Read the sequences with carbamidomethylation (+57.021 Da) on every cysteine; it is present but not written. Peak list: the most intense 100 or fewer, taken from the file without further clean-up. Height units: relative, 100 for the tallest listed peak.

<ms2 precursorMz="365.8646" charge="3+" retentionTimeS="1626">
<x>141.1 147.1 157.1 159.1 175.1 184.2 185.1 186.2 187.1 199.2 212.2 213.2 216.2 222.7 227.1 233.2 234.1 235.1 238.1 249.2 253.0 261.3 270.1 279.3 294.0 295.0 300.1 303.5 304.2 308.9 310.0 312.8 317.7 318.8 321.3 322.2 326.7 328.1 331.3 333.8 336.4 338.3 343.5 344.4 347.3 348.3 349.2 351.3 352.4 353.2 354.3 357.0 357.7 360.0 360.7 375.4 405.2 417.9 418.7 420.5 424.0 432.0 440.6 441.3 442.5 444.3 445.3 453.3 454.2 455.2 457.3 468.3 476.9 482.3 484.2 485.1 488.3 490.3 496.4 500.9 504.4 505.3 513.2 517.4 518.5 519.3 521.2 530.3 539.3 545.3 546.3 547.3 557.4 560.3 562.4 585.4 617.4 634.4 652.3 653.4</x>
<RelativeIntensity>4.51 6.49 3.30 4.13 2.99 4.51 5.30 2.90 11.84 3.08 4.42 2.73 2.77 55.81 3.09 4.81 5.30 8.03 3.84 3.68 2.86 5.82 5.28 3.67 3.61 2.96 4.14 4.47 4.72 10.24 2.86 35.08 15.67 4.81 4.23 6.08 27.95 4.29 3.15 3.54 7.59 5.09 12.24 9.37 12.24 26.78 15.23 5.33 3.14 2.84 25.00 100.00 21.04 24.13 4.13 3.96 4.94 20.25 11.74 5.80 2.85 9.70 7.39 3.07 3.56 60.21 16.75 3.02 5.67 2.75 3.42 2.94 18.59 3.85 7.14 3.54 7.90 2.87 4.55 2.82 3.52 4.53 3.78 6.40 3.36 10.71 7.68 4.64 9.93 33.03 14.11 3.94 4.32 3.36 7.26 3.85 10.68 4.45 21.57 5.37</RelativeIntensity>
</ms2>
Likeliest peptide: SQHADLPLSK 0.99
PTMs: none
Molecular formula: C47H78N14O16
Calculated monoisotopic mass: 1094.5720 Da
Precursor error: -0.0 ppm
Matched intensity: 28%
Bond coverage: 4 of 9
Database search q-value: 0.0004
Protein match: Uncharacterized protein YheG (yheG, O07548)
Residues: 34-43
Species: Bacillus subtilis
Residues the ladder does not order: S1-D5, S9-K10
Interpreted peaks: {"234.1": "y2", "347.3": "y3", "444.3": "y4", "222.7": "y4 2+", "557.4": "y5", "539.3": "b5", "652.3": "b6", "326.7": "b6 2+", "317.7": "b6-H2O 2+", "432.0": "b8 2+ or y8-H2O 2+", "360.0": "p-H2O 3+", "445.3": "y4 isotope", "653.4": "b6 isotope"}

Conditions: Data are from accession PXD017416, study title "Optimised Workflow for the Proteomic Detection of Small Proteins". The biological source of the sample is Bacillus subtilis subsp. subtilis str. 168. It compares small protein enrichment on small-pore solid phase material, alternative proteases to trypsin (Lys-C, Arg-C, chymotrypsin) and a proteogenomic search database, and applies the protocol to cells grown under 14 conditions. Conditions of this sample: strain: 168 trp+; material: cells; extract: trypsin digest; method: LTQ Orbitrap Elite, CID. Enzyme: trypsin. Fragment ions were generated by CID. Fragment tolerance: 0.5 m/z.